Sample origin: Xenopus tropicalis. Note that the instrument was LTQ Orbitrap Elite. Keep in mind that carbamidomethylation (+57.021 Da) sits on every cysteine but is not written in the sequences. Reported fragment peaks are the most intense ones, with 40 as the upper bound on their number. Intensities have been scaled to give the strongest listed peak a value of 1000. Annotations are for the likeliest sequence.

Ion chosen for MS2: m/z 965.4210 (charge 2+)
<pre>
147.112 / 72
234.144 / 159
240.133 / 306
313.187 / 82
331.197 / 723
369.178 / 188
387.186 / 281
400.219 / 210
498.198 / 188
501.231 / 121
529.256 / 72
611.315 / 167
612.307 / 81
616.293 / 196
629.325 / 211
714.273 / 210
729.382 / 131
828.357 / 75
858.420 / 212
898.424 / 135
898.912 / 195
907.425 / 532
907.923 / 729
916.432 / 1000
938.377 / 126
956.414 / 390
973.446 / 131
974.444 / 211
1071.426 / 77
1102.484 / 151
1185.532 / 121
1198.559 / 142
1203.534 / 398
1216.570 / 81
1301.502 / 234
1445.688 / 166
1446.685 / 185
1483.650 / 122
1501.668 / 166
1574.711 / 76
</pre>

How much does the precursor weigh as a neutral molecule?
Take the m/z, subtract 1.00728, multiply what remains by 2, and you get 1928.827 Da.

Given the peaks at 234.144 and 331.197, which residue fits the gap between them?
The match is proline (P): gap 97.053, residue mass 97.053.

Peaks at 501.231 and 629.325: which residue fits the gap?
Taking the difference yields 128.094, in agreement with lysine (K), residue mass 128.095.

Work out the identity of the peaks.
y1 at 147.11, y2 at 234.14, y3 at 331.20, y4 at 498.20, y6 at 714.27, y9 at 1071.43, y11 at 1301.50, b3 at 387.19, b4 at 501.23, b5 at 629.33, b8 at 974.44, b10 at 1216.57, y3-H2O at 313.19, y4-H3PO4 at 400.22, y5-H3PO4 at 529.26, y6-H3PO4 at 616.29, y7-H3PO4 at 729.38, y8-H3PO4 at 858.42, y8-H2O at 938.38, y9-H3PO4 at 973.45, y10-H3PO4 at 1102.48, y11-H3PO4 at 1203.53, y13-H3PO4 at 1445.69, y14-H3PO4 at 1574.71, b2-H2O at 240.13, b3-H2O at 369.18, b5-H2O at 611.32, b5-NH3 at 612.31, b10-H2O at 1198.56, b13-H3PO4 at 1501.67, prec-H3PO4^2+ at 916.43, y13-H3PO4 isotope at 1446.69

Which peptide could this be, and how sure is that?
EKENKTEDELSES[Phospho]PSK
How sure: 0.99